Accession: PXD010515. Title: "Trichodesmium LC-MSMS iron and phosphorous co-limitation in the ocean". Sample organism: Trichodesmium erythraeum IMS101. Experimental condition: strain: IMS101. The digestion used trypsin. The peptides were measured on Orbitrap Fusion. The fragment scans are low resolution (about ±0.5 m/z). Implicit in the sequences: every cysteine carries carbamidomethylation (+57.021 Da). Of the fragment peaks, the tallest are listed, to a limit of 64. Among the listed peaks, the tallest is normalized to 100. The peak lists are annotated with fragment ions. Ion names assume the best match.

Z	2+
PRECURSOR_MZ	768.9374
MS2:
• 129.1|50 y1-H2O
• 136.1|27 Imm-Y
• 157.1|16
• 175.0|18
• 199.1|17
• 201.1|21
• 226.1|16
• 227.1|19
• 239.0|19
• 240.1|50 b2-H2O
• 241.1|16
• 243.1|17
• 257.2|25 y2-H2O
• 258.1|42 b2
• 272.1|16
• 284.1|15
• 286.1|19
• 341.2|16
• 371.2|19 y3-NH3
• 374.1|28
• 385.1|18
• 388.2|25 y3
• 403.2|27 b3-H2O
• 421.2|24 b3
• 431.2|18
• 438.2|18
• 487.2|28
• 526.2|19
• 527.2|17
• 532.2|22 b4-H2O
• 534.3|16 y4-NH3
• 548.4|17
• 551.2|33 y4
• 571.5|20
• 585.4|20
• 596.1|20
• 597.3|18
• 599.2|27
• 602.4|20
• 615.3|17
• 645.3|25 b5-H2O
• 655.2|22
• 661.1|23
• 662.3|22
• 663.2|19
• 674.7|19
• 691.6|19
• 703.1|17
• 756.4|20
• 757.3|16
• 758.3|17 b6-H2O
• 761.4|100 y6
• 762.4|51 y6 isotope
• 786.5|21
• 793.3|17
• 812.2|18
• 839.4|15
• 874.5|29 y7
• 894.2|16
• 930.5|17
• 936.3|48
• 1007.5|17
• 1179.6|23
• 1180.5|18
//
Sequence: EKYELIPIYIQK
Confidence in the match: 0.99
Modified residues: none | Chemical formula: C74H117N15O20 | Precursor error: +0.2 ppm | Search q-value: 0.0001 | Organism: Trichodesmium erythraeum | Order taken from the database: E1-K2, E4-L5, P7-I8, I10-K12